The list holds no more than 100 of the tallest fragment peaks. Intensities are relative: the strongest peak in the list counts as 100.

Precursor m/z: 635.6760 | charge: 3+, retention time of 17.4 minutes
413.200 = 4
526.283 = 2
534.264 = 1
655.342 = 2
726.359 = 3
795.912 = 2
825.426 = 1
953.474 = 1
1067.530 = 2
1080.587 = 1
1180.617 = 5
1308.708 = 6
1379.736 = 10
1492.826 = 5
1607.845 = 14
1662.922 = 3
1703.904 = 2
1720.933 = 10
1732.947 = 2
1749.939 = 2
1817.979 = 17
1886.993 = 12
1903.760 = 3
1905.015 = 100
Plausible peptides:
- SPLDLAKLNQVARQQSH (prob. 0.99)
Formula: C81H137N27O26
Precursor mass error: -8.7 ppm
Bond coverage: 13 of 16
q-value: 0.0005
Organism: Rattus norvegicus
Measured neutral mass: 1904.006 Da
Order not fixed by the main ion series: A12-Q15
Annotated peaks: {"413.20": "b4", "526.28": "b5", "534.26": "y9++", "726.36": "y6", "795.91": "y14-NH3++", "825.43": "y7", "953.47": "y8", "1067.53": "y9", "1080.59": "b10", "1180.62": "y10", "1308.71": "y11", "1379.74": "y12", "1492.83": "y13", "1607.85": "y14", "1662.92": "b15", "1703.90": "y15-NH3", "1720.93": "y15", "1732.95": "b16-NH3", "1749.94": "b16", "1817.98": "y16", "1905.02": "prec"}

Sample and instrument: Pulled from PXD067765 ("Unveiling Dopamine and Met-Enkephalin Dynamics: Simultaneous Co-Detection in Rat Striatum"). The sample was prepared from Rattus norvegicus. Fast-scan cyclic voltammetry at carbon microelectrodes was used to co-detect dopamine and met-enkephalin release in rat striatal slices under electrical stimulation of varying parameters. Peptides released from slices were captured on C18 microbeads and analysed by mass spectrometry to validate the enkephalin signals. Recorded for this sample: material: striatal slice releasate; extract: C18 microbead capture. The workflow contained no protease digestion step. Acquisition instrument: timsTOF Pro 2.